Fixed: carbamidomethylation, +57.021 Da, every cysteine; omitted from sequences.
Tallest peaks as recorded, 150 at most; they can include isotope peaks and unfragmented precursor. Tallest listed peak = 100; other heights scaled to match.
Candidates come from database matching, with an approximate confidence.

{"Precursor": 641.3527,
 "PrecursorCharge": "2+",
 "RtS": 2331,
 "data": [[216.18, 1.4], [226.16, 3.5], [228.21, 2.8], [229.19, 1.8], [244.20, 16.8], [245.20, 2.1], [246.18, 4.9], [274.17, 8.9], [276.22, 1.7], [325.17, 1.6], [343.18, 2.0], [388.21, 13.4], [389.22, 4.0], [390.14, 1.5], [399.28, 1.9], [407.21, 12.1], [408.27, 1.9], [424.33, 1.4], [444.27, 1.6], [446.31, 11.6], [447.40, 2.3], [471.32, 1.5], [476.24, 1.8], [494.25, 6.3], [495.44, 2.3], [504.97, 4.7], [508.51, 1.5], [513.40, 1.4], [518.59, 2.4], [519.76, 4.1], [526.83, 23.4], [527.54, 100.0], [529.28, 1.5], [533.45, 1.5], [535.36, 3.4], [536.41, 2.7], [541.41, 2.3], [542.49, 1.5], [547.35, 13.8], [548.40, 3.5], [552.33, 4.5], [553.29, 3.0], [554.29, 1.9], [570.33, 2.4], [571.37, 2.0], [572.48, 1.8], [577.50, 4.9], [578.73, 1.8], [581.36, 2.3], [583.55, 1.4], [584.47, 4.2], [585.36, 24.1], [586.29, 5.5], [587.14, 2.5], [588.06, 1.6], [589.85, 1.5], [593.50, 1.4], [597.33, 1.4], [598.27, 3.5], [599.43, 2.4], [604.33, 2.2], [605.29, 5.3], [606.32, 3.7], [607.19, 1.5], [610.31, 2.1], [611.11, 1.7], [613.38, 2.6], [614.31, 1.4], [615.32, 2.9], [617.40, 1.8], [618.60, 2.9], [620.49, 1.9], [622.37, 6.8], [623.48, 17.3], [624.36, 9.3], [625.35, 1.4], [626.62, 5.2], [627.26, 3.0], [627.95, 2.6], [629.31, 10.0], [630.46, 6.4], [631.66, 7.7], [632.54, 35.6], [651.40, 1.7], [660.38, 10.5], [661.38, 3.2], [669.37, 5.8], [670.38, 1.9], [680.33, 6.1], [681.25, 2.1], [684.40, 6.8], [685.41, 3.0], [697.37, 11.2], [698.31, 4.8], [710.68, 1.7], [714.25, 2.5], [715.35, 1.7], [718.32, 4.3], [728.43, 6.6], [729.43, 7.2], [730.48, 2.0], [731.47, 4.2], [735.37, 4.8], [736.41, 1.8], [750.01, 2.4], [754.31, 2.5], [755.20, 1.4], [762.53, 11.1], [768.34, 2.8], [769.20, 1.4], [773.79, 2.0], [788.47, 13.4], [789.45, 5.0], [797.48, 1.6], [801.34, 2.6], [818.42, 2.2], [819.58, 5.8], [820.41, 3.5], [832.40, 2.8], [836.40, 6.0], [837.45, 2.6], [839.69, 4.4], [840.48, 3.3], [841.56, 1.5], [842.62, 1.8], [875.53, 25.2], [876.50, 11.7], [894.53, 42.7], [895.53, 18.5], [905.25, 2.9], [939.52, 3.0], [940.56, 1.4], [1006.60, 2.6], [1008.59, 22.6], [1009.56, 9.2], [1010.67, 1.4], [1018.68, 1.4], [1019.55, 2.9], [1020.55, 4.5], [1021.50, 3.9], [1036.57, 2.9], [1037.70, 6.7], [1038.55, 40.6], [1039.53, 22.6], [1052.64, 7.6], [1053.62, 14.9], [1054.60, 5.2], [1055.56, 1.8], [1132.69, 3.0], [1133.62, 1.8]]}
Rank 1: CLNPLVGGGAVPK, 99%
Modified residues: only the fixed ones | Molecular formula: C56H96N16O16S | Mass error: -0.2 ppm | Cleavages seen: 7 of 12 | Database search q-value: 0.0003 | Taxon: Chlamydomonas reinhardtii | Observed mass: 1280.691 Da
Assignments: y10 at 894.53, b11 at 1038.55, parent-H2O++ at 632.54, y7 at 585.36, y11 at 1008.59, b11 isotope at 1039.53, y10 isotope at 895.53, y2 at 244.20, b3 at 388.21, b6 at 697.37, y11 isotope at 1009.56, b2 at 274.17, y8 at 684.40, b6-NH3 at 680.33, y7 isotope at 586.29, a2 at 246.18, b6 isotope at 698.31, b11-H2O at 1020.55, b3 isotope at 389.22, b5 at 598.27, y2-H2O at 226.16, y8 isotope at 685.41, b10 at 939.52, b7 at 754.31, a5 at 570.33, b5-NH3 at 581.36, b6-NH3 isotope at 681.25, y3 at 343.18, b7 isotope at 755.20, b10 isotope at 940.56

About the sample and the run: The sample under study is from Chlamydomonas reinhardtii. Peptides were generated by digestion with trypsin. The fragmentation method was CID. Low-resolution MS/MS; allow 0.5 m/z on fragment masses.